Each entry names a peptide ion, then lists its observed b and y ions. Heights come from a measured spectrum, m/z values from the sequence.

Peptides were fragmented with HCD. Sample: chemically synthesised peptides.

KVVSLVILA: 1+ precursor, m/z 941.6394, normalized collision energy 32
228.171(0.07) b2
327.239(0.22) b3
414.271(0.10) b4
527.355(0.62) b5
626.424(1.00) b6
739.508(0.78) b7
852.592(0.35) b8

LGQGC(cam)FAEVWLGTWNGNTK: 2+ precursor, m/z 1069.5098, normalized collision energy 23
147.113(0.06) y1
248.160(0.05) y2
299.171(0.05) b3
356.193(0.02) b4
362.203(0.02) y3
419.225(0.11) y4
516.224(0.09) b5
533.268(0.17) y5
663.292(0.10) b6
719.347(0.18) y6
734.329(0.18) b7
820.395(0.14) y7
863.372(0.30) b8
877.416(0.92) y8
920.428(0.08) y16²⁺
962.440(0.70) b9
984.457(0.16) y17²⁺
990.500(0.54) y9
1012.968(0.10) y18²⁺
1148.519(0.30) b10
1176.580(1.00) y10
1261.603(0.37) b11
1275.648(0.34) y11
1318.625(0.08) b12
1404.691(0.23) y12
1419.673(0.05) b13
1475.728(0.13) y13
1622.796(0.05) y14
1719.795(0.02) b15

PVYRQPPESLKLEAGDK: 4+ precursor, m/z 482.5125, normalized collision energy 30
147.113(0.15) y1
197.128(0.17) b2
319.161(0.09) y3
322.679(0.15) b5²⁺
371.206(0.10) b6²⁺
380.714(0.08) y7²⁺
390.198(0.23) y4
428.566(0.06) y12³⁺
470.270(0.06) b12³⁺
471.252(0.06) y13³⁺
480.772(0.10) y9²⁺
484.253(0.10) b8²⁺
516.293(0.09) b4
519.241(0.26) y5
527.769(0.17) b9²⁺
577.641(1.00) y15³⁺
584.311(0.09) b10²⁺
593.819(0.19) y11²⁺
594.312(0.19) b16³⁺
610.663(0.62) y16³⁺
632.325(0.35) y6
642.346(0.10) y12²⁺
644.352(0.15) b5
760.420(0.13) y7
967.500(0.06) b8

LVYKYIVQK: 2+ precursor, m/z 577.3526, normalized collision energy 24
147.113(0.18) y1
213.160(0.43) b2
275.171(0.12) y2
374.240(0.10) y3
376.223(0.08) b3
389.745(0.03) y6²⁺
440.271(0.01) b7²⁺
471.276(1.00) y7²⁺
487.324(0.07) y4
504.318(0.07) b4
520.811(0.25) y8²⁺
650.387(0.35) y5
667.381(0.10) b5
778.482(0.20) y6
780.465(0.09) b6
879.534(0.16) b7
941.545(0.67) y7
1007.592(0.11) b8
1040.614(0.04) y8

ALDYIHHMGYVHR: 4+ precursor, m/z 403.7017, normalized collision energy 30
156.593(0.04) y2²⁺
175.119(0.34) y1
185.128(0.19) b2
206.127(0.05) y3²⁺
287.658(0.03) y4²⁺
300.155(0.05) b3
300.482(0.01) y7³⁺
312.178(0.30) y2
316.169(0.04) y5²⁺
346.168(0.10) y8³⁺
381.689(0.08) y6²⁺
383.863(0.08) y9³⁺
411.246(0.26) y3
438.217(0.15) y10³⁺
450.219(0.74) y7²⁺
476.559(0.14) y11³⁺
514.254(0.01) y12³⁺
518.748(1.00) y8²⁺
519.745(0.08) b9²⁺
574.310(0.15) y4
575.290(0.38) y9²⁺
631.331(0.77) y5
656.822(0.16) y10²⁺
714.336(0.24) y11²⁺
762.372(0.73) y6
899.430(0.76) y7
1036.489(0.05) y8

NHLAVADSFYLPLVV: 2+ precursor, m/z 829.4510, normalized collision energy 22
217.155(0.17) y2
252.109(0.02) b2
330.239(0.01) y3
365.193(0.03) b3
427.292(1.00) y4
436.230(0.03) b4
478.235(0.02) b9²⁺
535.299(0.05) b5
540.376(0.10) y5
559.767(0.17) b10²⁺
606.336(0.03) b6
616.309(0.33) b11²⁺
664.835(0.51) b12²⁺
721.377(0.38) b13²⁺
770.912(0.28) b14²⁺
808.395(0.03) b8
955.463(0.08) b9
1118.526(0.26) b10
1231.611(0.88) b11
1441.747(0.07) b13

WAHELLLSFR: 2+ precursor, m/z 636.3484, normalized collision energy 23
395.183(0.07) b3
507.790(1.00) y8²⁺
543.309(0.07) y9²⁺
748.472(0.14) y6
877.514(0.14) y7

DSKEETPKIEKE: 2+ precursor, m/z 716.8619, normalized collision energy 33
148.060(0.11) y1
203.066(0.06) b2
276.155(0.93) y2
331.161(0.20) b3
405.198(0.48) y3
460.204(0.47) b4
514.767(0.05) b9²⁺
518.282(0.22) y4
579.288(0.15) b10²⁺
589.246(0.26) b5
615.832(0.52) y10²⁺
643.335(0.45) b11²⁺
646.377(0.12) y5
659.348(0.60) y11²⁺
690.294(0.41) b6
743.430(1.00) y6
844.477(0.46) y7
915.442(0.11) b8
973.520(0.57) y8
1028.526(0.21) b9
1102.563(0.67) y9
1157.568(0.33) b10
1230.658(0.04) y10

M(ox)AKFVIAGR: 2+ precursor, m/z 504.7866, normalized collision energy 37
175.119(0.12) y1
219.080(0.10) b2
232.140(0.05) y2
303.178(0.15) y3
347.175(0.03) b3
395.750(0.08) y7²⁺
416.262(0.33) y4
431.269(0.04) y8²⁺
494.243(0.04) b4
515.330(0.55) y5
593.312(0.02) b5
662.398(1.00) y6
790.493(0.26) y7
861.531(0.10) y8

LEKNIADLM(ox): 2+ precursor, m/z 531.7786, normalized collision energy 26
166.053(1.00) y1
243.134(0.20) b2
279.137(0.47) y2
371.229(0.04) b3
392.714(0.04) b7²⁺
394.164(0.23) y3
449.256(0.06) b8²⁺
465.201(0.29) y4
485.272(0.09) b4
578.285(0.04) y5
598.356(0.29) b5
669.393(0.26) b6
692.328(0.04) y6
784.420(0.41) b7
820.423(0.43) y7
897.504(0.48) b8
949.466(0.15) y8